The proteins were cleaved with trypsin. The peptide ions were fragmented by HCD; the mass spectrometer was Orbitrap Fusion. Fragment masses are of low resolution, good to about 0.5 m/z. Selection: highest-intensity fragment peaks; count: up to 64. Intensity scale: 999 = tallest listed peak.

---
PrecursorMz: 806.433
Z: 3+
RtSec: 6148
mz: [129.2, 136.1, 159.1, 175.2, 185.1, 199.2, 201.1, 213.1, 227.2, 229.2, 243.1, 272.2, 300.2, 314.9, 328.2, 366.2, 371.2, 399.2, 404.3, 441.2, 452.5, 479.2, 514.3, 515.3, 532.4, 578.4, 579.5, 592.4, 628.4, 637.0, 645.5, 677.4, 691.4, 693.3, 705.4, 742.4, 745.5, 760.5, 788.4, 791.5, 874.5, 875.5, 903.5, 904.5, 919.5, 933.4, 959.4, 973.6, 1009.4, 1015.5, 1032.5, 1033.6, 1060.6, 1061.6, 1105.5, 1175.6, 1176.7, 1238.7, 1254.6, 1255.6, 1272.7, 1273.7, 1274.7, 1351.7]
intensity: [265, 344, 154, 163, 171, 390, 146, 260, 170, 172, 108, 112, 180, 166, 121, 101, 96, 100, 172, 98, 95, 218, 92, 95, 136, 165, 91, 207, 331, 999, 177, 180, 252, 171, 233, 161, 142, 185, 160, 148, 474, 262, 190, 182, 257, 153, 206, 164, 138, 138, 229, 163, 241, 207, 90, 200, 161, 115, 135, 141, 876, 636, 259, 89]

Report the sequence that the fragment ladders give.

Precursor m/z 806.433 at 3+ works out to 2416.277 Da neutral mass.

The y series is read from the C-terminus and starts from water plus a proton (19.018):
y? 404.3: +385.3 = residues not identified by this step
y? 532.4: +128.1 = K/Q
y? 645.5: +113.1 = L/I
y? 760.5: +115.0 = D
y? 874.5: +114.0 = N
y? 973.6: +99.1 = V
y? 1060.6: +87.0 = S
y? 1175.6: +115.0 = D
y? 1272.7: +97.1 = P
How far from the last y ion to MH+? 1144.6 = residues not identified by this step

The b ions, taken from the N-terminus, build up from a proton (1.007):
b2 227.2: +226.2 = a gap (could be E + P, or L/I + L/I, in either order)
b? 592.4: +365.2 = residues not identified by this step
b? 705.4: +113.0 = L/I
b? 903.5: +198.1 = a gap (could be P + T, or V + V, in either order)
b? 1032.5: +129.0 = E

The complement of y 1272.7 lies 113.1 from b 1032.5: L/I

Putting the steps together: [gap 226.2][gap 365.2]L[gap 198.1]ELPDSVNDL(K/Q)[gap 385.3]. This is not a full sequence. I and L are not distinguished.

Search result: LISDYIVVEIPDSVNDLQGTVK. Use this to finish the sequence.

LI accounts for the 226.2 gap (calc. 226.168).
SDY accounts for the 365.2 gap (calc. 365.122).
VV accounts for the 198.1 gap (calc. 198.137).
GTVK accounts for the 385.3 gap (calc. 385.233).
Total: 2416.274 Da calculated, 2416.277 Da from the precursor.

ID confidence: confident
Identified fragments: 129.2 -> y1-H2O, 136.1 -> Y immonium, 199.2 -> a2, 227.2 -> b2, 229.2 -> y2-NH3, 404.3 -> y4, 514.3 -> y5-H2O, 515.3 -> y5-NH3, 532.4 -> y5, 592.4 -> b5, 637.0 -> y12++, 645.5 -> y6, 677.4 -> a6, 693.3 -> y13++, 705.4 -> b6, 742.4 -> y7-H2O, 760.5 -> y7, 874.5 -> y8, 875.5 -> y8 M+1, 903.5 -> b8, 973.6 -> y9, 1032.5 -> b9, 1033.6 -> b9 M+1, 1060.6 -> y10, 1061.6 -> y10 M+1, 1175.6 -> y11, 1176.7 -> y11 M+1, 1255.6 -> y12-NH3, 1272.7 -> y12, 1273.7 -> y12 M+1